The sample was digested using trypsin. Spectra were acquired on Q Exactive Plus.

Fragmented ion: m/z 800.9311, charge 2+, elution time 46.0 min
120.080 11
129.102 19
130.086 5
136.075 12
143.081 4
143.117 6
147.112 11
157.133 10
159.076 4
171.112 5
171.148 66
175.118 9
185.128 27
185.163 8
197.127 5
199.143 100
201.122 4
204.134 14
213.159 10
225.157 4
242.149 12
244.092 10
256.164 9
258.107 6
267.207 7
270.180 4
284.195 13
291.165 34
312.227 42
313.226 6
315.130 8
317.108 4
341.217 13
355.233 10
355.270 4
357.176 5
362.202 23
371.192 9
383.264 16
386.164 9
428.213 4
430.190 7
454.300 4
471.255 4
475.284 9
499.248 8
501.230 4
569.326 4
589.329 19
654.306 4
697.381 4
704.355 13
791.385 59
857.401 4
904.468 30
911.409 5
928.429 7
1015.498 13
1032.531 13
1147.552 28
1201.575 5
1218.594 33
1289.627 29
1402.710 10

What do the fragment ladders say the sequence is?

With m/z 800.9311 and charge 2+, the precursor has a neutral mass of 1599.848 Da.

y ladder, read from the C-terminal end, beginning with water plus a proton (19.018):
y1 147.112: +128.094 = K
y2 204.134: +57.022 = G
y3 291.165: +87.031 = S
y4 362.202: +71.037 = A
y5 475.284: +113.082 = L/I
y6 589.329: +114.045 = N
y7 704.355: +115.026 = D
y8 791.385: +87.030 = S
y9 904.468: +113.083 = L/I
y10 1032.531: +128.063 = Q
y11 1147.552: +115.021 = D
y12 1218.594: +71.042 = A
y13 1289.627: +71.033 = A
y14 1402.710: +113.083 = L/I
From the last y ion up to MH+: 198.14 = possibly V + V

b ions: N-terminus first, starting mass one proton (1.007):
b2 199.143: +198.136 = possibly V + V
b3 312.227: +113.084 = L/I
b4 383.264: +71.037 = A
b5 454.300: +71.036 = A
b6 569.326: +115.026 = D
b7 697.381: +128.055 = Q

The steps fix [198.136 Da]LAADQLSDNLASGK, where a mass stands for residues that they leave open. L = Leu or Ile.

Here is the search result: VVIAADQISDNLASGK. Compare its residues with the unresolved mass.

198.136 = VV (calculated 198.137)
Its calculated mass is 1599.847 Da, and the precursor gives 1599.848.

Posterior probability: 0.99
Peak labels: 129.102 = y1-18; 130.086 = y1-17; 143.081 = AA internal; 147.112 = y1; 157.133 = IA-28 internal; 159.076 = AS internal; 171.148 = a2; 185.128 = IA internal; 185.163 = VI-28 internal; 199.143 = b2; 201.122 = IS internal; 204.134 = y2; 213.159 = VI internal; 242.149 = QI internal; 244.092 = DQ internal; 256.164 = IAA internal; 258.107 = AAD internal; 284.195 = VIA internal; 291.165 = y3; 312.227 = b3; 315.130 = ADQ internal; 317.108 = SDN internal; 355.233 = VIAA internal; 355.270 = a4; 357.176 = DQI internal; 362.202 = y4; 371.192 = IAAD internal; 383.264 = b4; 386.164 = AADQ internal; 428.213 = ADQI internal; 430.190 = ISDN internal; 454.300 = b5; 475.284 = y5; 569.326 = b6; 589.329 = y6; 697.381 = b7; 704.355 = y7; 791.385 = y8; 904.468 = y9; 1015.498 = y10-17; 1032.531 = y10; 1147.552 = y11; 1201.575 = y12-17; 1218.594 = y12; 1289.627 = y13; 1402.710 = y14